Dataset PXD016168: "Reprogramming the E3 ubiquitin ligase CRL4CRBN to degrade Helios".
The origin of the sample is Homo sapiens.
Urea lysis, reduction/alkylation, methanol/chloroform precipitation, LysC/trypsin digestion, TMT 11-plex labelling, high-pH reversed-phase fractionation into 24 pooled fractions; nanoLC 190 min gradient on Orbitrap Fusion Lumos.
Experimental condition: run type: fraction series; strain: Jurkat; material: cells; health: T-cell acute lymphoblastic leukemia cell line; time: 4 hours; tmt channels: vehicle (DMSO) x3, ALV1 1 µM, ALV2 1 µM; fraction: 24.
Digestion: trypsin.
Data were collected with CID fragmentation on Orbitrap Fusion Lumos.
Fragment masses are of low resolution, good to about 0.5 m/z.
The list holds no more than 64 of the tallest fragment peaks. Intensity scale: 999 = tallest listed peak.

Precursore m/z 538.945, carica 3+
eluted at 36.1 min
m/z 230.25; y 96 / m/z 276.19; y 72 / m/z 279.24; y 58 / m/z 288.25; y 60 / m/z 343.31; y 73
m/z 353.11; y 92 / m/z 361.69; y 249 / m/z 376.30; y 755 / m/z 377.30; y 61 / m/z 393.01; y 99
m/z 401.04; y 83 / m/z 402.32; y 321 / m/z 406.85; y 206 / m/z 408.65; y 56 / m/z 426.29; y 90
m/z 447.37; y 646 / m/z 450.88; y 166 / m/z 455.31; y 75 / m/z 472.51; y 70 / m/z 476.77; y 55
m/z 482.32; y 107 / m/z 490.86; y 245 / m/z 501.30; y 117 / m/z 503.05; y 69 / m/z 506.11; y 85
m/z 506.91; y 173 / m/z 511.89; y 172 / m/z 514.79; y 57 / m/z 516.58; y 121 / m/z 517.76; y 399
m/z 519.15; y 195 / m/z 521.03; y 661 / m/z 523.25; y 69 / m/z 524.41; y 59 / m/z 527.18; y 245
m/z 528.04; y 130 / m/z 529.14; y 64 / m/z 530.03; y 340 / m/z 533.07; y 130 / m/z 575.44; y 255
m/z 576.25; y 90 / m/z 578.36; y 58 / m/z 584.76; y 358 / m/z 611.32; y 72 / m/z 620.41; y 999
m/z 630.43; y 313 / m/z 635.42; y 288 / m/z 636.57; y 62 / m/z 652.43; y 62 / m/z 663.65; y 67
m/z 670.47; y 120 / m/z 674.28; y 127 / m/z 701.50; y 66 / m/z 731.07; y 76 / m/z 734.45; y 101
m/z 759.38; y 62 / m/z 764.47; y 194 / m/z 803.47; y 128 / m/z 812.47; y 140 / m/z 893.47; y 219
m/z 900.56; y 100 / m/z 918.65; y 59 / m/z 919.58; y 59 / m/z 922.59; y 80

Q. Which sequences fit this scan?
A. [TMT6plex]-QNYEEM[Oxidation]QAK[TMT6plex] - 0.99

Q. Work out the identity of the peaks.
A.
mz,ion
620.41,b8^2
376.30,y1
521.03,b6^2
447.37,y2
584.76,b7^2
635.42,b3
575.44,y3
361.69,y4^2
490.86,y6^2
893.47,b5
764.47,b4
511.89,b6-H2O^2
533.07,parent-H2O^3
576.25,y3 iso1
426.29,y5^2
455.31,b2-NH3
611.32,b8-H2O^2
636.57,b3 iso1
377.30,y1 iso1
288.25,y3^2